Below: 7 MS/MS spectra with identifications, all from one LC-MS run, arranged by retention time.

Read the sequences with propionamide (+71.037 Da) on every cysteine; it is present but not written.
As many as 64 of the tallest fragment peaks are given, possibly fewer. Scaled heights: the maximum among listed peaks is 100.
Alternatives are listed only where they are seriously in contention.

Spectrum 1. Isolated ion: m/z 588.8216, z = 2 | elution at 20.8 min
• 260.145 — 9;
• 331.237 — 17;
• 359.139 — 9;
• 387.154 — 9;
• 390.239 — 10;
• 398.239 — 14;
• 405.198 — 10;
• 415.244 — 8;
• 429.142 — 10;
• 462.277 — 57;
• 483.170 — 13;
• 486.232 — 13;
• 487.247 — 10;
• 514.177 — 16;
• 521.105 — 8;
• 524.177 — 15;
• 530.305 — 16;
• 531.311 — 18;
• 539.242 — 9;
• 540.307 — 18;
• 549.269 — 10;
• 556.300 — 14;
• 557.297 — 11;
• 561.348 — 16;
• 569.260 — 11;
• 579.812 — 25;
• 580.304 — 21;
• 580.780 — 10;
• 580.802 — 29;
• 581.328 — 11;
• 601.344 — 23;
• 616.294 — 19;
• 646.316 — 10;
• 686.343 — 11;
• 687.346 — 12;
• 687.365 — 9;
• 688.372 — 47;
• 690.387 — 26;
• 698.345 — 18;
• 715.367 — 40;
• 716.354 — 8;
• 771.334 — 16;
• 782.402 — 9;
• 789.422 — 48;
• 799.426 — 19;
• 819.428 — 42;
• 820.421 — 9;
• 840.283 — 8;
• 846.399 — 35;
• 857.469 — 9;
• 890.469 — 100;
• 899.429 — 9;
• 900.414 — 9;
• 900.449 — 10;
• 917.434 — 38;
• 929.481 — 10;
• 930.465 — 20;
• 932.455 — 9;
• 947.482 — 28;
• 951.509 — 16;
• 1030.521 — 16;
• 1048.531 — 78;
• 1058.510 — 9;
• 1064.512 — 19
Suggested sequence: KTQEEVMALK (firm, 99%)
Monoisotopic mass: 1175.6220 Da
Precursor error: +5.6 ppm
From protein: ERC protein 2 (ERC2, O15083)
Taxon: Homo sapiens
Stretches of unproven order: none
Explained peaks: y9 = 1048.531, y4 = 462.277, y7 = 819.428, b6 = 715.367, b8 = 917.434, b7 = 846.399, prec-NH3++ isotope = 580.802, y8 = 947.482, y6 = 690.387, prec-H2O++ = 579.812, prec-NH3++ = 580.304, y8-NH3 = 930.465, b5 = 616.294, b6-NH3 = 698.345, y3 = 331.237, b9 = 1030.521, y5 = 561.348, b4 = 487.247, y8-H2O = 929.481, b8-H2O = 899.429, b8-NH3 = 900.414, a6 = 687.365, internal QEE = 387.154

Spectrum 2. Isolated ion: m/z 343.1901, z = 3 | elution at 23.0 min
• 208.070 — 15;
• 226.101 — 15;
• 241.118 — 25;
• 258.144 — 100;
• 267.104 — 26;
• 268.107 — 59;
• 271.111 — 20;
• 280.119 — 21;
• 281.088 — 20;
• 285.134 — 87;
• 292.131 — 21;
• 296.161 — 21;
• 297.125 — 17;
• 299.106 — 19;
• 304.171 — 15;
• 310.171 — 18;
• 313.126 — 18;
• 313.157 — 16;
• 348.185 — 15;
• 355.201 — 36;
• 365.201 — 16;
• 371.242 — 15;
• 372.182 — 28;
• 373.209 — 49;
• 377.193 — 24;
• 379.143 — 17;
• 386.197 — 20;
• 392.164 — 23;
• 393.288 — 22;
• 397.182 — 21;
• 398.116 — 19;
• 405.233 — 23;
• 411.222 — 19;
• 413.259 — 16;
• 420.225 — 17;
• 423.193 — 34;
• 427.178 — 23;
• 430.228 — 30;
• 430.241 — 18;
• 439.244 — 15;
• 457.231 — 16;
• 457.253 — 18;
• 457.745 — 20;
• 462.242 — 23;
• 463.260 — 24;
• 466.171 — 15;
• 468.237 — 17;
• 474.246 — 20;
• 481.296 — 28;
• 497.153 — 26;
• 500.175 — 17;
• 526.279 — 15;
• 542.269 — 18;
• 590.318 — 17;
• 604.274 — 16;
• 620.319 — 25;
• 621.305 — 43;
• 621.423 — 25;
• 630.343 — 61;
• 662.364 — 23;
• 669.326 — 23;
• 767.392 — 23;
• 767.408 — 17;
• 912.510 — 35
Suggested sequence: IFHSLGPEK (firm, 99%)
Monoisotopic mass: 1026.5498 Da
Precursor error: -1.3 ppm
From protein: Synapsin-3 (SYN3, O14994)
Taxon: Homo sapiens
Stretches of unproven order: S4-L5, P7-K9
Explained peaks: y2-H2O = 258.144, y6 = 630.343, y3 = 373.209, y3-H2O = 355.201, y4 = 430.228, y8++ = 457.745, y7 = 767.408, y5-NH3 = 526.279

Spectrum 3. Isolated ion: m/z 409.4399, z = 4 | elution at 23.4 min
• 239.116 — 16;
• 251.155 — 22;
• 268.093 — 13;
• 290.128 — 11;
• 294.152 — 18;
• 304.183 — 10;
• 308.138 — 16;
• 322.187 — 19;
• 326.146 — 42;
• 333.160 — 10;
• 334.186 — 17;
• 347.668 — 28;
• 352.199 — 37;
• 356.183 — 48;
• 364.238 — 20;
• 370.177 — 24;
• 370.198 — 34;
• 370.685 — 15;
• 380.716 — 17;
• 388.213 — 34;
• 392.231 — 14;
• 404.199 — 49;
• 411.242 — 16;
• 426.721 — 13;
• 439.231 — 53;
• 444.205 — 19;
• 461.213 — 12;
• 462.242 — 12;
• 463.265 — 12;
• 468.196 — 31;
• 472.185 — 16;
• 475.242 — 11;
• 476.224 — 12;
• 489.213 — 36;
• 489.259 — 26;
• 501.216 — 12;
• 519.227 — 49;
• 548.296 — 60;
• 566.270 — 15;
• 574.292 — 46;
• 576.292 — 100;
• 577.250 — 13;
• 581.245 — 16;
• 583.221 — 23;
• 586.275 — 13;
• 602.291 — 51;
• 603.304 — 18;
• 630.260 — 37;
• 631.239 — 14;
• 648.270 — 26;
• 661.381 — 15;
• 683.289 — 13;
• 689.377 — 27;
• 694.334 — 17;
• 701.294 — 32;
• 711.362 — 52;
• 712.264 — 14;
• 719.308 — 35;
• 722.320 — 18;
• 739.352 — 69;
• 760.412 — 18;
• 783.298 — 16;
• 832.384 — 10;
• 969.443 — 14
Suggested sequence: YSTHLHLAEDCM[Oxidation]K (firm, 99%)
Monoisotopic mass: 1633.7229 Da
Precursor error: +4.7 ppm
From protein: Syntaxin-binding protein 1 (STXBP1, P61764)
Taxon: Homo sapiens
Stretches of unproven order: Y1-H4, M12-K13
Explained peaks: b6 = 739.352, a6 = 711.362, b5 = 602.291, y3-CH4SO = 404.199, b4 = 489.213, y3 = 468.196, b6++ = 370.177, y4 = 583.221, y2 = 294.152, y6 = 783.298, y8-CH4SO = 969.443, y5 = 712.264, b7++ = 426.721, a4 = 461.213, b8++ = 462.242, y7-CH4SO = 832.384

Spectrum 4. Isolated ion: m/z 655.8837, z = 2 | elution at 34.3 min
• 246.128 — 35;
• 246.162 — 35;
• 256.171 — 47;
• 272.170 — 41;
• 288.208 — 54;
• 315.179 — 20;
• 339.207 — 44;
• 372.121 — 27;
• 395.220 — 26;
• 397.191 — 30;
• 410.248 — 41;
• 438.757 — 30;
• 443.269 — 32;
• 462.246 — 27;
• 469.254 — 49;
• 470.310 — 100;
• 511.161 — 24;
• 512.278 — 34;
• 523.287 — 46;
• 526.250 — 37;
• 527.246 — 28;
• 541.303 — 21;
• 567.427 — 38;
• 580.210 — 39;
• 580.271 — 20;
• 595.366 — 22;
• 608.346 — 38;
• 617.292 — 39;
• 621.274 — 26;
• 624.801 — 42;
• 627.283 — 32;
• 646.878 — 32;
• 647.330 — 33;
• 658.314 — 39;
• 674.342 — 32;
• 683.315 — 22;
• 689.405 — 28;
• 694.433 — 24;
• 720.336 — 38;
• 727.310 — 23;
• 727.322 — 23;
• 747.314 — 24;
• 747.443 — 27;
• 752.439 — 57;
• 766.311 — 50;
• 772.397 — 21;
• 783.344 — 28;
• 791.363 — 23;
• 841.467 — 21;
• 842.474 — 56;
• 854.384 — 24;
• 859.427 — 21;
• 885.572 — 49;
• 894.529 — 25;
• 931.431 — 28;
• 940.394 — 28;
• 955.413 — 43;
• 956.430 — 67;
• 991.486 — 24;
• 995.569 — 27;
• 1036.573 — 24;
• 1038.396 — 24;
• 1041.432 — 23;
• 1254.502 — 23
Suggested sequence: SLLRPGQAAELR (good, 90%)
Monoisotopic mass: 1309.7466 Da
Precursor error: +4.7 ppm
From protein: Dedicator of cytokinesis protein 10 (DOCK10, Q96BY6)
Taxon: Homo sapiens
Stretches of unproven order: S1-R4, P5-Q7, L11-R12
Explained peaks: b4 = 470.310, b7 = 752.439, y2 = 288.208, b10++ = 512.278, prec-H2O++ = 646.878, b9-H2O++ = 438.757, b9 = 894.529, y5-H2O = 541.303, y8 = 841.467

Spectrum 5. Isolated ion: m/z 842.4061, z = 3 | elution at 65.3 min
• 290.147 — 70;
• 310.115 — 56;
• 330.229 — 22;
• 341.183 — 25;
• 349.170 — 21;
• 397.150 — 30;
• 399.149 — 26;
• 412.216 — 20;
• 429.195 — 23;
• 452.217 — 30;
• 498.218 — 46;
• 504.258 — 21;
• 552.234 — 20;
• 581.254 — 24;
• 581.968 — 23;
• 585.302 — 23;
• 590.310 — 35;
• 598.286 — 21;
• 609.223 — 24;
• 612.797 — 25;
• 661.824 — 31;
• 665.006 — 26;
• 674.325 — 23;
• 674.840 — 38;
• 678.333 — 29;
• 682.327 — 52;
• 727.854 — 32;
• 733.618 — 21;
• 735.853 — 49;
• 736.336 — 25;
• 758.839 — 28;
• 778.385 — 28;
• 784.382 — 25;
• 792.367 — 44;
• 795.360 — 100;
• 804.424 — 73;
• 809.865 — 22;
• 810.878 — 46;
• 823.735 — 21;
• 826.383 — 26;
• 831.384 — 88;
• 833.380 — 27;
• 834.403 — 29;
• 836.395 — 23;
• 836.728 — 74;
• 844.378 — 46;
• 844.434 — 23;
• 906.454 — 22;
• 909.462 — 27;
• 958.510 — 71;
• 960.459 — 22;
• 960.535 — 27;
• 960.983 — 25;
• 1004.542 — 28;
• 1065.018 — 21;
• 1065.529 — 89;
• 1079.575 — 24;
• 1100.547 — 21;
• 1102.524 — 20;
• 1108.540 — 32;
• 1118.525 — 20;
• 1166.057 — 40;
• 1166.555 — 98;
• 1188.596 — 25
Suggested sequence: GHDSPINAICVNSTHIFTAADDR (good, 90%)
Monoisotopic mass: 2524.1765 Da
Precursor error: +7.9 ppm
From protein: Kinesin-like protein KIF21A (KIF21A, Q7Z4S6)
Taxon: Homo sapiens
Stretches of unproven order: G1-H2, P5-A8, C10-V11, N12-I16, F17-D21, D22-R23
Explained peaks: y7 = 795.360, y21++ isotope = 1166.555, prec-NH3+++ = 836.728, y2 = 290.147, b3 = 310.115, y14++ = 810.878, b8 = 792.367, y21++ = 1166.057, y20++ = 1108.540, b4 = 397.150, y12++ = 674.325, prec-H2O+++ = 836.395, y19++ = 1065.018, b21++ = 1118.525

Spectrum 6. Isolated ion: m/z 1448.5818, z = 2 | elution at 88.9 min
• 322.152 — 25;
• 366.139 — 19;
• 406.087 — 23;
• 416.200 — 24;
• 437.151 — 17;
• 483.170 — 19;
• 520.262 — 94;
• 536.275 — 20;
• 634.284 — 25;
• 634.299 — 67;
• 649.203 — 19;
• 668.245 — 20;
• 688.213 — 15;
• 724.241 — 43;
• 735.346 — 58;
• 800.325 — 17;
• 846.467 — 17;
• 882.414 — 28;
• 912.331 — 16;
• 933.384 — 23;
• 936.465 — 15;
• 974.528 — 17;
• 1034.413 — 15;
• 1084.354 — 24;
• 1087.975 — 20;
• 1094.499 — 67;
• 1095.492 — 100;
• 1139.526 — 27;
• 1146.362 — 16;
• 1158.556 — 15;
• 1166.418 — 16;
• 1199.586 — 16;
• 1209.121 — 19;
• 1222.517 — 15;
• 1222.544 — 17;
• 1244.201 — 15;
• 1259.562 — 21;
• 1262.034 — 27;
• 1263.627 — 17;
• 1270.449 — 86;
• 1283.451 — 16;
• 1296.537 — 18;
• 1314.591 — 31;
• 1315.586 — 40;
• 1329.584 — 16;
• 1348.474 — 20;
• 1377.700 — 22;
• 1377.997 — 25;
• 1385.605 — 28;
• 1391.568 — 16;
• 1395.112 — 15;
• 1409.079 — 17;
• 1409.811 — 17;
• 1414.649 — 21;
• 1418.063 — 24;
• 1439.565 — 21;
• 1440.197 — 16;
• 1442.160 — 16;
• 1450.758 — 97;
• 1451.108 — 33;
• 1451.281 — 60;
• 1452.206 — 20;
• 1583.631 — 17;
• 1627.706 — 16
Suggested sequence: DGSDYEGWCWPGSAGYPDFTNPTM[Oxidation]R (good, 90%)
Monoisotopic mass: 2895.1541 Da
Precursor error: -1.7 ppm
From protein: Neutral alpha-glucosidase AB (GANAB, Q14697)
Taxon: Homo sapiens
Stretches of unproven order: D1-G7, W8-C9, P11-S13, G15-Y16, P17-D18, P22-T23, M24-R25
Explained peaks: y4 = 520.262, b10 = 1270.449, y9 = 1094.499, y5 = 634.299, y6 = 735.346, b7 = 724.241, y11 isotope = 1315.586, y11 = 1314.591, y7 = 882.414, y12 = 1385.605, y2 = 322.152, b9 = 1084.354, prec-H2O++ = 1439.565, b6-H2O = 649.203

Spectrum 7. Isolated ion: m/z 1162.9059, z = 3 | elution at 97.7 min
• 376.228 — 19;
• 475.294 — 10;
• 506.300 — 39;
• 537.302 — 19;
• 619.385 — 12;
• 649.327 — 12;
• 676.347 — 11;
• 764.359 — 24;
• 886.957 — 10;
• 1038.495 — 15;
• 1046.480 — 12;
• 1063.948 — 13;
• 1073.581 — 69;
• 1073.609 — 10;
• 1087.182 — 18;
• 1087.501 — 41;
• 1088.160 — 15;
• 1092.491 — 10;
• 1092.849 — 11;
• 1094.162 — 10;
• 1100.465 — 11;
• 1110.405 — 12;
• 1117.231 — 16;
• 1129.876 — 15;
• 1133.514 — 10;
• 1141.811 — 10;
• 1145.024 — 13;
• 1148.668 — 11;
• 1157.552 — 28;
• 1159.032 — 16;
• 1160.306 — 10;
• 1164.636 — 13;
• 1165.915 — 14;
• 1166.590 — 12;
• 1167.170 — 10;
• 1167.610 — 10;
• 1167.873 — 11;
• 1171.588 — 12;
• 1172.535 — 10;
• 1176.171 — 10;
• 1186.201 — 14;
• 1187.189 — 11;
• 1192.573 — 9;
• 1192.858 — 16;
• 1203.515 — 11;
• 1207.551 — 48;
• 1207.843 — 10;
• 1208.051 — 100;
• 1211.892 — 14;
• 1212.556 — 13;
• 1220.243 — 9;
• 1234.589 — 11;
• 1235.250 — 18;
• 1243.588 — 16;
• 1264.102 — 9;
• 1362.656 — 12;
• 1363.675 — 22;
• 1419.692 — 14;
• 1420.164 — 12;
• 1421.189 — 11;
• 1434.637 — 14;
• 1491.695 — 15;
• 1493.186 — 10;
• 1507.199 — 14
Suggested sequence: LVYVCDPVLGDKWDGEGSM[Oxidation]YVPEDLLPVYK (good, 90%)
Monoisotopic mass: 3485.6775 Da
Precursor error: +5.3 ppm
From protein: Pyridoxal kinase (PDXK, O00764)
Taxon: Homo sapiens
Stretches of unproven order: L1-Y3, P7-V8, G10-V21, P22-L25, P27-K30
Explained peaks: b21++ isotope = 1208.051, b9 = 1073.581, b21++ = 1207.551, y4 = 506.300, b6 = 764.359, y9++ = 537.302, b3 = 376.228, b25++ = 1434.637, y25++ = 1419.692, y5 = 619.385, b5 = 649.327, b4 = 475.294, y22++ = 1264.102

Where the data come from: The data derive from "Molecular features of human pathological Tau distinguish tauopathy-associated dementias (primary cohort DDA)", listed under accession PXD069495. The analysed material came from Homo sapiens. Sample details: material: cerebral cortex; clinical group: chronic traumatic encephalopathy; extract: sarkosyl-insoluble fraction. The proteins had been digested by trypsin. The experiment used timsTOF Pro as its mass spectrometer.